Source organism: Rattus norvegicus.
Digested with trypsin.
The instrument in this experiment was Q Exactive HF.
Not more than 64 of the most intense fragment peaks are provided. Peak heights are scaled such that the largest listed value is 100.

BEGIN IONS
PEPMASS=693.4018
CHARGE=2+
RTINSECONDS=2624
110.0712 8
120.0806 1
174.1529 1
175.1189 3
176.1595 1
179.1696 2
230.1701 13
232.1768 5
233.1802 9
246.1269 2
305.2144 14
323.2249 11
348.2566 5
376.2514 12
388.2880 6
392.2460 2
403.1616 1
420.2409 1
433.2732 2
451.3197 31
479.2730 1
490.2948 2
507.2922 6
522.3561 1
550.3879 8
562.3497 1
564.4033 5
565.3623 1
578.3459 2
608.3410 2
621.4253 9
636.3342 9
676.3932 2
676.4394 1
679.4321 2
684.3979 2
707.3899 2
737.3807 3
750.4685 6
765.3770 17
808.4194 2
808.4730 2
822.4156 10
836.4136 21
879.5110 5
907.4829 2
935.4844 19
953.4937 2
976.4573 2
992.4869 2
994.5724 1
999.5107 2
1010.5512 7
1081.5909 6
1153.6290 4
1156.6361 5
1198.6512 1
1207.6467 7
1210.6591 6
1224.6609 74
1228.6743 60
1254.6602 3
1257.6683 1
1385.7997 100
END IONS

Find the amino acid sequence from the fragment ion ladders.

The neutral mass calculated from the precursor m/z 693.4018 and charge 2+ is 1384.789 Da.

Start at 19.018 (water plus a proton) and follow the y series from the C-terminus:
y1 451.3197: +432.3019 = K(+304.21)
y2 550.3879: +99.0682 = V
y3 621.4253: +71.0374 = A
y4 750.4685: +129.0432 = E
y5 879.5110: +129.0425 = E
y6 1010.5512: +131.0402 = M
From the last y ion to the whole peptide (MH+): 375.25 = A with the terminal +304.21

The b series is read from the N-terminus and starts from a proton (1.007):
b1 376.2514: +375.2441 = A with the terminal +304.21
b2 507.2922: +131.0408 = M
b3 636.3342: +129.0420 = E
b4 765.3770: +129.0428 = E
b5 836.4136: +71.0366 = A
b6 935.4844: +99.0708 = V
Gap from the last b ion to MH+ - H2O: 432.30 = K(+304.21)

Matched peptide: (tmtpro)-AMEEAVK(tmtpro). Calculated mass: 1384.788 Da.

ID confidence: 99%
Annotated peaks:
305.2144  tag ion
348.2566  a1+
376.2514  b1+
451.3197  y1+
507.2922  b2+
550.3879  y2+
608.3410  a3+
621.4253  y3+
636.3342  b3+
684.3979  p-H2O++
737.3807  a4+
750.4685  y4+
765.3770  b4+
808.4194  a5+
836.4136  b5+
879.5110  y5+
907.4829  a6+
935.4844  b6+
1010.5512  y6+
1385.7997  p+